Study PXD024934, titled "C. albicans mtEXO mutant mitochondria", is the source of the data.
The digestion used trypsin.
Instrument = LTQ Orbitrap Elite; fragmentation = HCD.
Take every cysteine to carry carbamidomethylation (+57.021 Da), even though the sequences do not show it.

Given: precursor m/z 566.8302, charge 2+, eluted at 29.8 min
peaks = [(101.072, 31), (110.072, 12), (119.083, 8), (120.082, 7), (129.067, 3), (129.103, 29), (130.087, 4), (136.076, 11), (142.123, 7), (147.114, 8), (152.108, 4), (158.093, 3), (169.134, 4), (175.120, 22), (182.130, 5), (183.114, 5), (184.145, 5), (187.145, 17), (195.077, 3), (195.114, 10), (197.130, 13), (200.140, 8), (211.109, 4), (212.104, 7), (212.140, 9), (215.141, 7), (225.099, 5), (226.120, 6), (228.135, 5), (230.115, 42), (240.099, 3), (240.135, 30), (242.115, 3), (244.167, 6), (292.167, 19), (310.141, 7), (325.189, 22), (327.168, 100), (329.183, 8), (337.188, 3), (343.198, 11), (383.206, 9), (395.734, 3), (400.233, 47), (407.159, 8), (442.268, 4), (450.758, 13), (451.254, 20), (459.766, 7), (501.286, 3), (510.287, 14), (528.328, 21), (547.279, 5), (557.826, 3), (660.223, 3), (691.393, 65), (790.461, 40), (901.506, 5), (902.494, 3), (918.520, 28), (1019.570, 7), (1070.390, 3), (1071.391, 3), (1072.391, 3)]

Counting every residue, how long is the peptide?
A total of 9 residues.

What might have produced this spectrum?
1. LTQVYKPQR (99%)

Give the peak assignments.
imm Q at 101.072, imm Y at 136.076, y1-NH3 at 158.093, y1 at 175.120, a2 at 187.145, b2-H2O at 197.130, internal QV-CO at 200.140, internal TQ-H2O at 212.104, b2 at 215.141, internal PQ at 226.120, internal QV at 228.135, internal TQ at 230.115, internal YK at 292.167, b3-H2O at 325.189, internal TQV at 329.183, b3 at 343.198, y3-NH3 at 383.206, y6++ at 395.734, y3 at 400.233, b4 at 442.268, y7-NH3++ at 451.254, y7++ at 459.766, y8-H2O++ at 501.286, y8++ at 510.287, y4 at 528.328, parent-H2O++ at 557.826, y5 at 691.393, y6 at 790.461, y7 at 918.520, y8 at 1019.570